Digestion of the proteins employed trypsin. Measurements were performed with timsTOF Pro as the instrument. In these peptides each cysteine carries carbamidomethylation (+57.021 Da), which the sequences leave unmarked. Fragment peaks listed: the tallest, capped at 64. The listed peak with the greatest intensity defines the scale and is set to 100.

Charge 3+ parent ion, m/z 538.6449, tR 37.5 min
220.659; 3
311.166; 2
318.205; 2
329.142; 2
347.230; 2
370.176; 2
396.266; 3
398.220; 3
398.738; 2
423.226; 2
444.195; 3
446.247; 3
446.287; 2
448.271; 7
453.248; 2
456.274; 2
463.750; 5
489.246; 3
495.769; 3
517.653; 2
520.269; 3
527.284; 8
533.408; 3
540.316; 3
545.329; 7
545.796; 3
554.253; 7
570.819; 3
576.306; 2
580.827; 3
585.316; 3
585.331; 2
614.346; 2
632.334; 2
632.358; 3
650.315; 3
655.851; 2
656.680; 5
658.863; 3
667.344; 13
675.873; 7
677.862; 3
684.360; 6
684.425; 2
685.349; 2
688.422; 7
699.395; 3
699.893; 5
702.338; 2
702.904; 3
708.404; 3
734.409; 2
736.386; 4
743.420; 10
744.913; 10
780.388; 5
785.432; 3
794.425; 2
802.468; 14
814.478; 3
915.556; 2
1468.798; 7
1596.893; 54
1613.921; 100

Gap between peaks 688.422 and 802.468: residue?
Taking the difference yields 114.046, in agreement with asparagine (N), residue mass 114.043.

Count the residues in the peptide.
Residue count: 14.

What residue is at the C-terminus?
Lysine (K).

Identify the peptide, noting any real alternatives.
KAEQNLKNELVSLK - very strong, 99%

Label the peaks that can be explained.
b3-H2O+ (311.166) | internal AEQ (329.142) | y3+ (347.230) | b7-NH3++ (398.220) | b8++ (463.750) | b5-NH3+ (554.253) | b10-NH3++ (576.306) | b6-NH3+ (667.344) | b12++ (677.862) | b6+ (684.360) | y6+ (688.422) | y12-NH3++ (699.395) | y12-NH3++ isotope (699.893) | b13++ (734.409) | y13++ (743.420) | y7-NH3+ (785.432) | y7+ (802.468) | y13-NH3+ (1468.798) | prec+ (1613.921)

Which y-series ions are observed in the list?
y3, y6, y7 and y13.